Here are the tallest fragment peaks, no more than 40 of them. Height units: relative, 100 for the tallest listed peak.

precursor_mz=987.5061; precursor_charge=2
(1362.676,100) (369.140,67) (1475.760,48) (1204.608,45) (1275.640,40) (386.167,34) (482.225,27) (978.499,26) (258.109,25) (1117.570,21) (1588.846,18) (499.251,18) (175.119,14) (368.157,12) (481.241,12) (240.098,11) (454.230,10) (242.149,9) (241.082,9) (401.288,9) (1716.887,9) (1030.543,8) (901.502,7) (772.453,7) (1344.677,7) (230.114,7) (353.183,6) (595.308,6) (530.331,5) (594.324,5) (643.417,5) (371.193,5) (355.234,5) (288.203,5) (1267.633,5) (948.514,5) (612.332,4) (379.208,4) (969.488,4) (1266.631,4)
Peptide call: QEQLLSASSEEELELLR
ID confidence: high, 99%
Other contenders: n/a
Error: +1.2 ppm
Explained intensity: 95%
Backbone bonds with an ion: 15 of 16
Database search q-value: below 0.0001
Observed mass: 1972.998 Da
Fragment matches:
(1362.676,100)[y12+] (369.140,67)[b3-NH3+] (1475.760,48)[y13+] (1204.608,45)[y10+] (1275.640,40)[y11+] (386.167,34)[b3+] (482.225,27)[b4-NH3+] (978.499,26)[precursor-H2O++] (258.109,25)[b2+] (1117.570,21)[y9+] (1588.846,18)[y14+] (499.251,18)[b4+] (175.119,14)[y1+] (368.157,12)[b3-H2O+] (481.241,12)[b4-H2O+] (240.098,11)[b2-H2O+] (454.230,10)[?] (242.149,9)[internal QL] (241.082,9)[b2-NH3+] (401.288,9)[y3+] (1716.887,9)[y15+] (1030.543,8)[y8+] (901.502,7)[y7+] (772.453,7)[y6+] (1344.677,7)[y12-H2O+] (230.114,7)[a2+] (353.183,6)[internal EQL-H2O] (595.308,6)[b5-NH3+] (530.331,5)[y4+] (594.324,5)[b5-H2O+] (643.417,5)[y5+] (371.193,5)[internal EQL] (355.234,5)[internal QLL] (288.203,5)[y2+] (1267.633,5)[?] (948.514,5)[?] (612.332,4)[b5+] (379.208,4)[?] (969.488,4)[?] (1266.631,4)[?]

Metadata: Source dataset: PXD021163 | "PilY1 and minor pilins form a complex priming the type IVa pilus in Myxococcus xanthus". The specimen is from Myxococcus xanthus DK 1622. The sample: strain: DK1622 derivative. Enzyme: trypsin. Measured on Q Exactive.